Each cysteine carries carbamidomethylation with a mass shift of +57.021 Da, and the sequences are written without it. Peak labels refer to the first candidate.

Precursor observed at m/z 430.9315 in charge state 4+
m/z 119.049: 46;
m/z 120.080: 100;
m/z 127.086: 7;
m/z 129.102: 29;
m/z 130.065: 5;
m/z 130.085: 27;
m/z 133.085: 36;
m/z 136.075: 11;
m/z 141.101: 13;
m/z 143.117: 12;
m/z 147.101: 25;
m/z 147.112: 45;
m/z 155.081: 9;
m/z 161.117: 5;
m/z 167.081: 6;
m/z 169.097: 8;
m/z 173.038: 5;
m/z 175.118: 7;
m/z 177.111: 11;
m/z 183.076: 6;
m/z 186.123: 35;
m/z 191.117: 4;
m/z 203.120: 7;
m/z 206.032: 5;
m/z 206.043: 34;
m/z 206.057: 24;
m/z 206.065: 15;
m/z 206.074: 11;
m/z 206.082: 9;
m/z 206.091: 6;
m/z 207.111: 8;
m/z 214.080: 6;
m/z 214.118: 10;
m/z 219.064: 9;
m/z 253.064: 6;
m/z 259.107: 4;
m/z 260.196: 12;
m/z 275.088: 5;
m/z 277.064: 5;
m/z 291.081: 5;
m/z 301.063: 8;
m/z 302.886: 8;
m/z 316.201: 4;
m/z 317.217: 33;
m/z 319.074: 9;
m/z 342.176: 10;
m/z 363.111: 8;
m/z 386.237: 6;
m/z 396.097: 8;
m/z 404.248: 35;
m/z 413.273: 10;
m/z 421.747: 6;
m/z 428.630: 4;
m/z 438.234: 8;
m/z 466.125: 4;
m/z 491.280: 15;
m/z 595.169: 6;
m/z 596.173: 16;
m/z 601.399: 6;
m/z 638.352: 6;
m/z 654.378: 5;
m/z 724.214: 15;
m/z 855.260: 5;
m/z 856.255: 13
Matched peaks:
m/z 120.080: imm. F
m/z 129.102: y1-H2O+
m/z 130.085: y1-NH3+
m/z 147.112: y1+
m/z 186.123: a2+
m/z 214.118: b2+
m/z 260.196: y2+
m/z 317.217: y3+
m/z 342.176: b3+
m/z 386.237: y4-H2O+
m/z 404.248: y4+
m/z 491.280: y5+
m/z 595.169: b5+
m/z 638.352: y6+
m/z 724.214: b6+
Shortlist:
* NVQAEEMVEFSSGLK with an iron(III) ion in place of three protons (+52.911 Da) (unlocalised): highly likely, 90%
Protein: ATP synthase F(1) complex subunit alpha, mitochondrial (Atp5f1a, Q03265)
Location: 89-103
Protein's organism: Mus musculus
Observed mass: 1719.697 Da

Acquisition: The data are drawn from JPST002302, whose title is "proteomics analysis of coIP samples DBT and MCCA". Source species: Mus musculus. Experimental condition: genotype: wild type; treatment: anti-DBT antibody pull-down. The peptides result from digestion with trypsin. Spectra from Q Exactive, fragmentation method HCD.